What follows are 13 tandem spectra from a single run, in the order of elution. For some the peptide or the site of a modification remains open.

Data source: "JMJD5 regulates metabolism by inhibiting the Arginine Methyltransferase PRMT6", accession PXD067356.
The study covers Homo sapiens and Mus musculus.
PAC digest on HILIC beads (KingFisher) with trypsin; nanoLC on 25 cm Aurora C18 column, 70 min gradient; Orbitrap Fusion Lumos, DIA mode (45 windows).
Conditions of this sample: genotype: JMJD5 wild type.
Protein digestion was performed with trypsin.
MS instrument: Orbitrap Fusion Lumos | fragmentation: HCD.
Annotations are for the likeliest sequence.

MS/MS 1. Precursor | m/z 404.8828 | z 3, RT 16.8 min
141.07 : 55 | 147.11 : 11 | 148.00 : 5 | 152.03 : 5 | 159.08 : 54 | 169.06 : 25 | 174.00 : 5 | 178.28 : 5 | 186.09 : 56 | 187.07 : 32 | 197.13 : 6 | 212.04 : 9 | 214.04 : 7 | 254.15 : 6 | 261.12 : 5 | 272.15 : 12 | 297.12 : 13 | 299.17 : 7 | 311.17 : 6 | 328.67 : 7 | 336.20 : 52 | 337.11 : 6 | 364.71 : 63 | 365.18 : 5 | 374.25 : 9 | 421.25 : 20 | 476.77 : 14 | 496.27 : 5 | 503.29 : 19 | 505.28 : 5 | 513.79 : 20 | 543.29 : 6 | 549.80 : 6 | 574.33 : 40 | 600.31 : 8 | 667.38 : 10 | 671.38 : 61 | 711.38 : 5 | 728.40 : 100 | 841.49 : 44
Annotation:
147.11 y1
159.08 a2
169.06 b2-H2O
186.09 int(GQ)
187.07 b2
299.17 int(GQL)
336.20 y6(2+)
364.71 y7(2+)
374.25 y3
421.25 y8(2+)
476.77 y9-NH3(2+)
503.29 y4
505.28 y10-NH3(2+)
513.79 y10(2+)
574.33 y5
671.38 y6
711.38 y7-NH3
728.40 y7
841.49 y8
Sequences that fit:
* GEGQLGPAERAK, 0.99

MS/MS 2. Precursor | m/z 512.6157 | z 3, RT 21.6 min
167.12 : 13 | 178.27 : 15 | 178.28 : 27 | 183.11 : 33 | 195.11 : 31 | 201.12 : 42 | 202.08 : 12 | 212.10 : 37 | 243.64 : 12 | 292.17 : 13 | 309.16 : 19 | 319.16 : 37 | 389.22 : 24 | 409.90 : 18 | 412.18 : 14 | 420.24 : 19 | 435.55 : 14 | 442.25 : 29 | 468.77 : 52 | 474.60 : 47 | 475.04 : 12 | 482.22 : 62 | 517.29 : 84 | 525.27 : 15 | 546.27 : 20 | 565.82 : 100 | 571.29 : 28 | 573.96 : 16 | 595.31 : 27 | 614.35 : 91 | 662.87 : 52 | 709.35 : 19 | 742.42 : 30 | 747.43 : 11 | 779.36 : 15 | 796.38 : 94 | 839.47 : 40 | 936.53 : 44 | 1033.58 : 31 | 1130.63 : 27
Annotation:
167.12 int(PP-CO)
195.11 int(PP)
212.10 b3
292.17 int(PPP)
309.16 b4
389.22 int(PPPP)
420.24 y8(2+)
442.25 y13(3+)
468.77 y9(2+)
474.60 y14(3+)
517.29 y10(2+)
565.82 y11(2+)
614.35 y12(2+)
662.87 y13(2+)
742.42 y7
839.47 y8
936.53 y9
1033.58 y10
1130.63 y11
Sequences that fit:
* GGPPPPPPPPPRASSK, 0.90

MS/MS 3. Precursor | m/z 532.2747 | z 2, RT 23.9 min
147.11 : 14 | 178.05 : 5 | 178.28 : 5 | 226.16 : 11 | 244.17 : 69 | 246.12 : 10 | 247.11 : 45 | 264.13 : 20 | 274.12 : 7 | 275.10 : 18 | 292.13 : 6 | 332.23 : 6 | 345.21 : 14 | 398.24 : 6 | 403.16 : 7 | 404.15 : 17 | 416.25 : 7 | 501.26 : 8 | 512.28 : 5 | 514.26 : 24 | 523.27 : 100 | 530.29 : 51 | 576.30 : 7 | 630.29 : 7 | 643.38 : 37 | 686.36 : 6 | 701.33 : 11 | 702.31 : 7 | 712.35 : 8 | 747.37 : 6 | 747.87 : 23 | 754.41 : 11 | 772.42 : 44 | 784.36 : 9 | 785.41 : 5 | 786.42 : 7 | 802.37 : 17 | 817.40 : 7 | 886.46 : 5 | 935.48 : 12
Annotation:
147.11 y1
226.16 y2-H2O
244.17 y2
264.13 a2
274.12 b2-H2O
275.10 b2-NH3
292.13 b2
345.21 y3
398.24 y4-H2O
403.16 b3-H2O
404.15 b3-NH3
416.25 y4
512.28 y5-H2O
523.27 parent-H2O(2+)
530.29 y5
630.29 b5-H2O
643.38 y6
701.33 b6-H2O
702.31 b6-NH3
754.41 y7-H2O
772.42 y7
802.37 b7-H2O
935.48 y8
Sequences that fit:
* QYEINATPK, 0.99

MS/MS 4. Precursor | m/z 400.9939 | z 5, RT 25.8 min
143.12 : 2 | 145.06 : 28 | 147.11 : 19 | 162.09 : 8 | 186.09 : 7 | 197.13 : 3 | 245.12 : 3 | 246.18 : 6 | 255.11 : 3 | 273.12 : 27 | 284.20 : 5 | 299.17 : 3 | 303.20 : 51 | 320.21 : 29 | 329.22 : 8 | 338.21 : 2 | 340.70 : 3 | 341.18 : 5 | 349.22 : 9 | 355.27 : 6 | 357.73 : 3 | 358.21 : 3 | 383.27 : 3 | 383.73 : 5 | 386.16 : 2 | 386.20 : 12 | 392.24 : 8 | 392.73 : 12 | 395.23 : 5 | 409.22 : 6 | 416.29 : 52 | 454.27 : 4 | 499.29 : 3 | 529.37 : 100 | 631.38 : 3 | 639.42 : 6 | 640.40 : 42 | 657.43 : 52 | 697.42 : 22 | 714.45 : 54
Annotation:
147.11 y1
386.16 b3-H2O
395.23 y3
409.22 y6(2+)
Sequences that fit:
* EHHFGSSGMTLHERFTK, 0.60
* another sequence or form, 0.40
Further peaks fit a co-eluting peptide: SGQLLGVK (2+), giving b2 145.06, y2 246.18, b3 273.12, y3 303.20, b4 386.20, y4 416.29, b5 499.29, y5 529.37, y6 657.43, y7 714.45

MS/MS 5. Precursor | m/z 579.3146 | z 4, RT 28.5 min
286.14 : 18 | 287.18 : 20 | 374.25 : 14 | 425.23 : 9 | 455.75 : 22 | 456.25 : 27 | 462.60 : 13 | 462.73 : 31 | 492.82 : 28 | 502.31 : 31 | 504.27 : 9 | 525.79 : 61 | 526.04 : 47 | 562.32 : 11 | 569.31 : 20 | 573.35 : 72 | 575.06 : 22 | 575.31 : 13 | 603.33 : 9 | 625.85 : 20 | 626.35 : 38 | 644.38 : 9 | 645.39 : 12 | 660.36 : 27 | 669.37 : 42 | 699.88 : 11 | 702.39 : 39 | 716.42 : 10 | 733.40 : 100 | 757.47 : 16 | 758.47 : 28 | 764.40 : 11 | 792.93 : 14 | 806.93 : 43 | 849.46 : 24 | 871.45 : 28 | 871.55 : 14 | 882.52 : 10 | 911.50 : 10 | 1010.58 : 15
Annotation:
287.18 y5(2+)
374.25 y3
425.23 y7(2+)
502.31 y4
525.79 y18(4+)
526.04 y18(4+) 13C
569.31 b10(2+)
573.35 y5
575.06 parent-NH3(4+)
575.31 parent-NH3(4+) 13C
625.85 b11(2+)
660.36 b12-H2O(2+)
669.37 b12(2+)
702.39 y6
733.40 b13(2+)
806.93 b14(2+)
849.46 y7
871.45 b15(2+)
Sequences that fit:
* VDVRPATRQNLSQFEAQARK, 0.90

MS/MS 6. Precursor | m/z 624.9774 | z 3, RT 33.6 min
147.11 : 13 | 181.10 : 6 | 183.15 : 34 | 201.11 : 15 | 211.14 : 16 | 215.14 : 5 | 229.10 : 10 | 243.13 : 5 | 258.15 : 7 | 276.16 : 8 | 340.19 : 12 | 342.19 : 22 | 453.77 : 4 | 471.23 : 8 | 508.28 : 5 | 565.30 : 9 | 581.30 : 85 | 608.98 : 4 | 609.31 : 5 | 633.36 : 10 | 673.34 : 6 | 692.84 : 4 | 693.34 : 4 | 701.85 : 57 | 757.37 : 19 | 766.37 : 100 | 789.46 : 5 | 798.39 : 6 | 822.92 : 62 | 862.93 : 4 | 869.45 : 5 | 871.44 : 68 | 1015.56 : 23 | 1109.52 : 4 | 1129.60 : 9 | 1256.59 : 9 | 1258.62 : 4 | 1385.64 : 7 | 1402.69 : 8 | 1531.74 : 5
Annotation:
147.11 y1
183.15 int(PI-CO)
201.11 a2
211.14 int(PI)
215.14 int(IE-CO)
229.10 b2
243.13 int(IE)
258.15 y2-H2O
276.16 y2
340.19 int(PIE)
342.19 b3
471.23 b4
508.28 y8(2+)
565.30 y9(2+)
581.30 y15(3+)
633.36 y5
673.34 y11(2+)
693.34 y12-NH3(2+)
701.85 y12(2+)
757.37 y13-H2O(2+)
766.37 y13(2+)
789.46 y6
822.92 y14(2+)
862.93 y15-NH3(2+)
871.44 y15(2+)
1015.56 y8
1129.60 y9
1402.69 y12
1531.74 y13
Sequences that fit:
* MPIEGSENPERPFLEK, 0.99

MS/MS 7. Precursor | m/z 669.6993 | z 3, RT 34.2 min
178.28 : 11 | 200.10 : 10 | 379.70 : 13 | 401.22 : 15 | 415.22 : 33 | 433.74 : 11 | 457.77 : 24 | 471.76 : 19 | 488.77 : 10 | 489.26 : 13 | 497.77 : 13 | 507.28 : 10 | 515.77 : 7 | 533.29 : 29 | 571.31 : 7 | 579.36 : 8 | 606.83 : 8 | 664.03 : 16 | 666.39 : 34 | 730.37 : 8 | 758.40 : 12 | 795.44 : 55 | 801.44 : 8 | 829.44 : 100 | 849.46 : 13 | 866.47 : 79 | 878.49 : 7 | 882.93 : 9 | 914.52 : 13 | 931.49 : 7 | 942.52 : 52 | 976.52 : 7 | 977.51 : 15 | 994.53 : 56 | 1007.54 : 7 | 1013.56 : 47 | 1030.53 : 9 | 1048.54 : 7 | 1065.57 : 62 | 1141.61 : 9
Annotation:
200.10 int(AQ)
379.70 b7(2+)
415.22 b8(2+)
433.74 y7(2+)
471.76 b9(2+)
488.77 y8-H2O(2+)
489.26 y8-NH3(2+)
497.77 y8(2+)
507.28 b10(2+)
533.29 y9(2+)
571.31 b11(2+)
579.36 y4
606.83 b12(2+)
664.03 parent-NH3(3+)
666.39 y5
758.40 b7
795.44 y6
801.44 a8
829.44 b8
849.46 b16(2+)
866.47 y7
914.52 a9
942.52 b9
976.52 y8-H2O
977.51 y8-NH3
994.53 y8
1013.56 b10
1048.54 y9-NH3
1065.57 y9
1141.61 b11
Sequences that fit:
* VATRGLC[Carbamidomethyl]AIAQAESLRYK, 0.99

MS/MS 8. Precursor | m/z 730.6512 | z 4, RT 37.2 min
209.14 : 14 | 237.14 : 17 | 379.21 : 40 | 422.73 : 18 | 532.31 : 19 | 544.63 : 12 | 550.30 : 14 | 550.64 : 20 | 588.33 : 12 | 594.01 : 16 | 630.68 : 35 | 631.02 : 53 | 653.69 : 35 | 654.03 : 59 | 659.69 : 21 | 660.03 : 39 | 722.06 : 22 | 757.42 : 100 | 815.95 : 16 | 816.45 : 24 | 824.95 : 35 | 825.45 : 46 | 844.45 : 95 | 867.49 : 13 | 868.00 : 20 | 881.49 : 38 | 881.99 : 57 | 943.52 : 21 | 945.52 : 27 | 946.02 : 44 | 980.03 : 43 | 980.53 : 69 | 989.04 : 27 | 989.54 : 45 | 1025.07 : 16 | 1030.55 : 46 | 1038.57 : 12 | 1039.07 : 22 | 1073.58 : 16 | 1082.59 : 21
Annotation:
209.14 a2
237.14 b2
379.21 y7(2+)
422.73 y8(2+)
532.31 y5
550.30 b15(3+)
550.64 b15(3+) 13C
630.68 b17(3+)
631.02 b17(3+) 13C
659.69 b18(3+)
660.03 b18(3+) 13C
757.42 y7
815.95 b15-H2O(2+)
816.45 b15-H2O(2+) 13C
824.95 b15(2+)
825.45 b15(2+) 13C
844.45 y8
881.49 b16(2+)
881.99 b16(2+) 13C
943.52 y9
945.52 b17(2+)
946.02 b17(2+) 13C
980.03 b18-H2O(2+)
980.53 b18-NH3(2+)
989.04 b18(2+)
989.54 b18(2+) 13C
1030.55 y10
1038.57 b19(2+)
1039.07 b19(2+) 13C
1073.58 b20-NH3(2+)
Sequences that fit:
* HVYVPDRRSVPAGLTLQSVSPQSLQGK, 0.90

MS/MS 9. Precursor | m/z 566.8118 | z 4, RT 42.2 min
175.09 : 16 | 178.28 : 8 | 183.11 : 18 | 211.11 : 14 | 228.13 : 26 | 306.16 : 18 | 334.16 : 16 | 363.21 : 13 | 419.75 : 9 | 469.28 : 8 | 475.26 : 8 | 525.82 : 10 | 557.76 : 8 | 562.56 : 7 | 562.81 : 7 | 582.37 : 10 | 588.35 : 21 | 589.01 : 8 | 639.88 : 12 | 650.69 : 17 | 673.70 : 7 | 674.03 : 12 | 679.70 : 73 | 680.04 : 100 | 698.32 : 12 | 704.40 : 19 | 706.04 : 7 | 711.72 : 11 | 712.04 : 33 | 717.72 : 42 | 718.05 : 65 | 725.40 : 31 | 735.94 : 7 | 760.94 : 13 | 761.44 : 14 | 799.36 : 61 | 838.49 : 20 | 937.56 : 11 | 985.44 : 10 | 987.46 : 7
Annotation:
211.11 b2-NH3
228.13 b2
363.21 y6(2+)
419.75 y7(2+)
469.28 y8(2+)
475.26 y4
525.82 y9(2+)
562.56 parent-NH3(4+)
562.81 parent-NH3(4+) 13C
582.37 y10(2+)
588.35 y5
639.88 y11(2+)
650.69 y17(3+)
679.70 y18(3+)
680.04 y18(3+) 13C
704.40 y12(2+)
717.72 y19(3+)
718.05 y19(3+) 13C
725.40 y6
760.94 y13(2+)
761.44 y13(2+) 13C
838.49 y7
937.56 y8
Sequences that fit:
* LNSGEDKIEDILVLHLDRGK, 0.99

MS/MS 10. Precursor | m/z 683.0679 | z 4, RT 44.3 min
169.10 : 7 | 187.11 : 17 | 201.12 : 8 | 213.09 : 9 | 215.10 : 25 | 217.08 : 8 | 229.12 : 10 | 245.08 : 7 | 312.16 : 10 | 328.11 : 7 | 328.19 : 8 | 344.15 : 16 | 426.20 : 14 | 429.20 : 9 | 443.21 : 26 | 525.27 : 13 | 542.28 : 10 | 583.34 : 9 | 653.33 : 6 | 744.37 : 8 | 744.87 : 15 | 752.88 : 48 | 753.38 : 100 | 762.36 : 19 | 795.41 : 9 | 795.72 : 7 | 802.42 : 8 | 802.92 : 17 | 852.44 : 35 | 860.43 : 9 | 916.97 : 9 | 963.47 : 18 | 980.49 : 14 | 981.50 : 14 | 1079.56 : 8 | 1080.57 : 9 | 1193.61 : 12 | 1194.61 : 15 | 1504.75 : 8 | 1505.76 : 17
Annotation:
217.08 a2
245.08 b2
328.11 b3-H2O
744.87 y13(2+)
762.36 y20(3+)
Sequences that fit:
* DETVSDC[Carbamidomethyl]SPHIANIGRLVEDMENK, 0.60
* another sequence or form, 0.40
Further peaks fit a co-eluting peptide: VDIDVPDVNVQGPDWHLK (3+), giving b2 215.10, b3 328.19, b4 443.21, b5 542.28, y4 583.34, y7 852.44, y8 980.49, y9 1079.56, y10 1193.61, b11 1194.61, y13 1504.75

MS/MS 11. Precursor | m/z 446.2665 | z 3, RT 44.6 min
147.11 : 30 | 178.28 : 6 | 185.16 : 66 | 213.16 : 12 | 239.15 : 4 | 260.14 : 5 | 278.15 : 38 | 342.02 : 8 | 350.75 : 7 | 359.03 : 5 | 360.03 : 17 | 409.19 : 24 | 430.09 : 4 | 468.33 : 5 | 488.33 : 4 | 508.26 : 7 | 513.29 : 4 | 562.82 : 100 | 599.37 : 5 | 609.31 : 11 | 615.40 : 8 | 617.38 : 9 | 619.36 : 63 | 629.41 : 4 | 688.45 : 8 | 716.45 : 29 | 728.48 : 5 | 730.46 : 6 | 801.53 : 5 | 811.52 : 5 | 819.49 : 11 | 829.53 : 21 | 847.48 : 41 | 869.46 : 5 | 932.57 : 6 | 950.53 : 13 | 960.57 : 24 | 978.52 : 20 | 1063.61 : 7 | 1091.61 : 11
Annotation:
147.11 y1
185.16 a2
213.16 b2
260.14 y2-H2O
278.15 y2
409.19 y3
468.33 b4
508.26 y4
513.29 y8(2+)
562.82 y9(2+)
609.31 y5
615.40 b5
619.36 y10(2+)
728.48 b6
801.53 a7
811.52 b7-H2O
829.53 b7
869.46 y7
Sequences that fit:
* VIVRFLTVMMK, 0.99

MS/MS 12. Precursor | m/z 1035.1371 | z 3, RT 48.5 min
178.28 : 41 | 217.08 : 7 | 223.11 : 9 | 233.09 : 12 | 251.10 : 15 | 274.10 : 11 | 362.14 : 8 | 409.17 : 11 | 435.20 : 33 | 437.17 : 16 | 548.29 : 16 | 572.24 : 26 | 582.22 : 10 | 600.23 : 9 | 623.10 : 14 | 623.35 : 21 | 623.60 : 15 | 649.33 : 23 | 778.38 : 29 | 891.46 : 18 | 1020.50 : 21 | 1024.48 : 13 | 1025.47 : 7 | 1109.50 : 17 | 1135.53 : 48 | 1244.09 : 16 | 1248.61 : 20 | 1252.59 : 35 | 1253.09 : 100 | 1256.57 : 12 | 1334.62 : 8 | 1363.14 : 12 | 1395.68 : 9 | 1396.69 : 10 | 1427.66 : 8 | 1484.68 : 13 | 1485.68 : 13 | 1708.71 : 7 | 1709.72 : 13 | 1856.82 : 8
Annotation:
217.08 int(SE)
223.11 a2
233.09 b2-H2O
251.10 b2
274.10 int(SEG)
362.14 b3-H2O
409.17 a4
435.20 y3
437.17 b4
548.29 y4
572.24 a5
582.22 b5-H2O
600.23 b5
649.33 y5
778.38 y6
891.46 y7
1020.50 y8
1135.53 y9
1244.09 y21-NH3(2+)
1248.61 y10
1252.59 y21(2+)
1253.09 y21(2+) 13C
1395.68 y11
1396.69 y11 13C
1708.71 b15
1709.72 b15 13C
Sequences that fit:
* YSEGYPGQRYYGGTEFIDELETLC[Carbamidomethyl]QK, 0.90

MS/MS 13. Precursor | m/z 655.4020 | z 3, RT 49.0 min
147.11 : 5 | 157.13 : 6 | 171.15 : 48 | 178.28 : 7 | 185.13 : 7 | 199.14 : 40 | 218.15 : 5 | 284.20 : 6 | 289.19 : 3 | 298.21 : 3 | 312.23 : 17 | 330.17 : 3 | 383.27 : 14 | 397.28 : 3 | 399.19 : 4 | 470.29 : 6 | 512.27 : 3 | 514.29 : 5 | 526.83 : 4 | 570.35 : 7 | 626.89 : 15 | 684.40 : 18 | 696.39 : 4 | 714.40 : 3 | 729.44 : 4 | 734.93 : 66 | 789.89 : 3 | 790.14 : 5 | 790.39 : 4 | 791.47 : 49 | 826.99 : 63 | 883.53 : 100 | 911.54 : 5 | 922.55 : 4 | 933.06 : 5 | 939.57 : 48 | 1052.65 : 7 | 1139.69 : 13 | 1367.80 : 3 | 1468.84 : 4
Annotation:
147.11 y1
157.13 int(LA-CO)
171.15 a2
185.13 int(LA)
199.14 b2
218.15 y2
284.20 int(VLA)
289.19 y3
298.21 int(LAI)
312.23 b3
330.17 int(ITD)
383.27 b4
397.28 int(VLAI)
470.29 y9(2+)
526.83 y10(2+)
570.35 y11(2+)
626.89 y12(2+)
684.40 y13(2+)
729.44 y7
734.93 y14(2+)
791.47 y15(2+)
826.99 y16(2+)
883.53 y17(2+)
922.55 y9-NH3
933.06 y18(2+)
939.57 y9
1052.65 y10
1139.69 y11
1367.80 y13
1468.84 y14
Sequences that fit:
* VVLAITDLSLPLGRQVAAK, 0.99